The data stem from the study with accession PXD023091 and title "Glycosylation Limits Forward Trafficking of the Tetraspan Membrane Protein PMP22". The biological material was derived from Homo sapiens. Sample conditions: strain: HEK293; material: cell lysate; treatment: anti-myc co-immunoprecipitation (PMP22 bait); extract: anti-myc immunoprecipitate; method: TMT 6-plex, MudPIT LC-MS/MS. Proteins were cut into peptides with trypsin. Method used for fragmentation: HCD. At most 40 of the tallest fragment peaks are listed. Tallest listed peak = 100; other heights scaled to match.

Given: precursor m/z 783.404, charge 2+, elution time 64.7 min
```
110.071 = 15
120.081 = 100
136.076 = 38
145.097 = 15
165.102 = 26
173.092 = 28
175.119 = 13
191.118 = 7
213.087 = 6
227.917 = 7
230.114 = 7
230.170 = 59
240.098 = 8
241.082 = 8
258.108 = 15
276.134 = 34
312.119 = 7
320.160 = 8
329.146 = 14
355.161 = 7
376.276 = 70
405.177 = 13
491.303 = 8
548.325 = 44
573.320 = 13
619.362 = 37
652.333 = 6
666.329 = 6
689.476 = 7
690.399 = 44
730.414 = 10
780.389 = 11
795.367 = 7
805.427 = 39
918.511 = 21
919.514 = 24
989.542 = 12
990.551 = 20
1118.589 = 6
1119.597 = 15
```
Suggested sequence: TAFQEALDAAGDK[+229.1629] (0.99)
Calculated monoisotopic mass: 1564.7936 Da
Explained intensity: 73%
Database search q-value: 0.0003
Source protein: Thioredoxin (TXN, P10599)
Organism: Homo sapiens
Order taken from the database: T1-A2
Interpreted peaks: {"376.276": "y1", "491.303": "y2", "548.325": "y3", "619.362": "y4", "690.399": "y5", "805.427": "y6", "918.511": "y7", "989.542": "y8", "1118.589": "y9", "173.092": "b2", "320.160": "b3", "145.097": "a2", "230.114": "QE-CO internal", "240.098": "QE-H2O internal", "258.108": "QE internal", "276.134": "FQ internal", "329.146": "QEA internal", "405.177": "FQE internal", "120.081": "immonium F", "230.170": "intact tag", "919.514": "y7 M+1"}